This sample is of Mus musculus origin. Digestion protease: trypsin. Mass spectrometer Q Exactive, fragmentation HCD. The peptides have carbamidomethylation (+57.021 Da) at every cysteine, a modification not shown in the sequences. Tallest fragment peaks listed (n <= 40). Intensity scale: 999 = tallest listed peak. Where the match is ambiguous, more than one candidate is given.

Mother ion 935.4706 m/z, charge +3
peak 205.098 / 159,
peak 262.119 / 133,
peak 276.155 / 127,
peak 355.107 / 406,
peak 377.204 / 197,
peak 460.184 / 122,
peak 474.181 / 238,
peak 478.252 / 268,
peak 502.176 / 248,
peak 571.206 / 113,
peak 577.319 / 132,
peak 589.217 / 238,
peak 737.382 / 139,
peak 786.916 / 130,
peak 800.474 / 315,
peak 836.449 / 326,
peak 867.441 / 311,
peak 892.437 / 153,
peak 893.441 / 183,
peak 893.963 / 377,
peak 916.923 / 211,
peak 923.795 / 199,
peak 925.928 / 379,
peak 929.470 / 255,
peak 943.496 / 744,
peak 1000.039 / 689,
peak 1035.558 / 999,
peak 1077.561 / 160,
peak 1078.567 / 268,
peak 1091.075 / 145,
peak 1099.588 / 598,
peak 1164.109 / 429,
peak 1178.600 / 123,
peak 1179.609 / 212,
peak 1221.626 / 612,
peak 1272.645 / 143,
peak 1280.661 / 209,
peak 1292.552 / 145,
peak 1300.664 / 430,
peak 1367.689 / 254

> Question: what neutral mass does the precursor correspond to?
First m/z − 1.00728, then × 3: 2803.390 Da.

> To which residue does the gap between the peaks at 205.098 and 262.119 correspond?
Taking the difference yields 57.021, in agreement with glycine (G), residue mass 57.021.

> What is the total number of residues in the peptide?
25 residues in total.

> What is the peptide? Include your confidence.
GFGTDEQAIVDVVSNRSNDQRQQIK
Assignment confidence: 99%

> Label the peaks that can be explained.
{"y6": 800.474, "y12 2+": 737.382, "y13 2+": 786.916, "y14 2+": 836.449, "y15 2+": 893.963, "y16 2+": 943.496, "y17 2+": 1000.039, "y18 2+": 1035.558, "y19 2+": 1099.588, "y20 2+": 1164.109, "y21 2+": 1221.626, "y23 2+": 1300.664, "y23 3+": 867.441, "b2": 205.098, "b3": 262.119, "y19-NH3 2+": 1091.075, "b5-H2O": 460.184, "precursor-H2O 3+": 929.470, "int. TDEQ": 474.181}